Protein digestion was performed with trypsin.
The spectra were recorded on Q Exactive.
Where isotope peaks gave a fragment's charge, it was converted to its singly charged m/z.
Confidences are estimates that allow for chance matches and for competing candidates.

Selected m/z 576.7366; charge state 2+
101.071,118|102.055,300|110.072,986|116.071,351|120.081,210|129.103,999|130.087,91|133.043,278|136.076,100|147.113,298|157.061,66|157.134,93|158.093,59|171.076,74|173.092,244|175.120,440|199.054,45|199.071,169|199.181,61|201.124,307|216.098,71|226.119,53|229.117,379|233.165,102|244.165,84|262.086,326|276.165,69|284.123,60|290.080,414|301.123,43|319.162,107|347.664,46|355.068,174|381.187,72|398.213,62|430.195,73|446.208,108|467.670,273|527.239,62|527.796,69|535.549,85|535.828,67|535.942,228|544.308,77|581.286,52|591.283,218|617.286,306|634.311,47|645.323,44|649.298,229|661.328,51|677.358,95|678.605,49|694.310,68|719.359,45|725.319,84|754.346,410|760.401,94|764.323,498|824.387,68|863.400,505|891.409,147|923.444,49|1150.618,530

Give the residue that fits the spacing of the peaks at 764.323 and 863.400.
The distance between the peaks is 99.077, which fits the residue mass of valine (V), 99.068.

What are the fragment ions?
y1 +K	147.113
y3 +GD	319.162
y6 +AMQ	649.298
y7 +D	764.323
y8 +V	863.400
b2 +C(+57.02)E	290.080
y1-H2O	129.103
y1-NH3	130.087
y4-NH3	430.195
a1	133.043
a2	262.086
imm(Q)	101.071
imm(E)	102.055

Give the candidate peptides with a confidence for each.
C(+57.02)EVDAMQGDK
Chance of being right: 99%

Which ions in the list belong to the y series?
y1, y3, y6, y7 and y8.

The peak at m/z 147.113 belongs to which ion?
The identity of the m/z 147.113 peak is y1: the last residue (K), charge 1+.